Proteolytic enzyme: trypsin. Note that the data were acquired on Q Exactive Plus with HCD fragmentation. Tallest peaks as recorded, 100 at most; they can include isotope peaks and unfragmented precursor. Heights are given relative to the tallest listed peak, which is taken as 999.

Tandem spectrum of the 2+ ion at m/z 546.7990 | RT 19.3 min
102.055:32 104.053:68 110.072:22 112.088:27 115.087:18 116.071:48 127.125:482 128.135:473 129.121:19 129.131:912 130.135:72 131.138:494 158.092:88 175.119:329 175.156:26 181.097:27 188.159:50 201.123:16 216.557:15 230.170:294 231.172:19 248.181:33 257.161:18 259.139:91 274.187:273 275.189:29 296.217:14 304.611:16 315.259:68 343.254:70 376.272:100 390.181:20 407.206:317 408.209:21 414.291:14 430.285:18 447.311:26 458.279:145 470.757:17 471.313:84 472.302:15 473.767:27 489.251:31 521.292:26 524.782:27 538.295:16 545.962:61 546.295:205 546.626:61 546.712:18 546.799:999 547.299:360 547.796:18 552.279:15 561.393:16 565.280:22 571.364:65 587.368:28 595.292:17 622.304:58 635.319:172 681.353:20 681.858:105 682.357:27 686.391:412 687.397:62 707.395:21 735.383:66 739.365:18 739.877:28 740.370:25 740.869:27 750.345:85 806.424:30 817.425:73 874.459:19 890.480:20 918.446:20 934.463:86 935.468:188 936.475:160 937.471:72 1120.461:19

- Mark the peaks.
  * 175.119 = y1
* 407.206 = y3
* 635.319 = y5
* 750.345 = y6
* 343.254 = b1
* 458.279 = b2
* 571.364 = b3
* 686.391 = b4
* 817.425 = b5
* 158.092 = y1-NH3
* 259.139 = y2-NH3
* 390.181 = y3-NH3
* 315.259 = a1
* 430.285 = a2
* 546.799 = parent^2
* 104.053 = immonium M
* 112.088 = immonium R-NH3
* 230.170 = whole tag
* 127.125 = reporter
* 128.135 = reporter
* 129.131 = reporter
* 130.135 = reporter
* 131.138 = reporter
* 231.172 = whole tag iso1
* 408.209 = y3 iso1
* 547.299 = parent^2 iso1
* 547.796 = parent^2 iso2
* 687.397 = b4 iso1

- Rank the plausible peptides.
  [TMT6plex]-IDIDMTR (firm, 99%)

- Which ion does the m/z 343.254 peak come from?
  The signal at m/z 343.254 corresponds to b1, namely the first residue (I), charge 1+.

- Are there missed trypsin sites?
  No missed sites.

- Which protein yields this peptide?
  Acyl-CoA dehydrogenase (D0Y83_00495, A0A222ES63), residues 318 to 324; the same sequence is also encoded elsewhere (other genes: 1).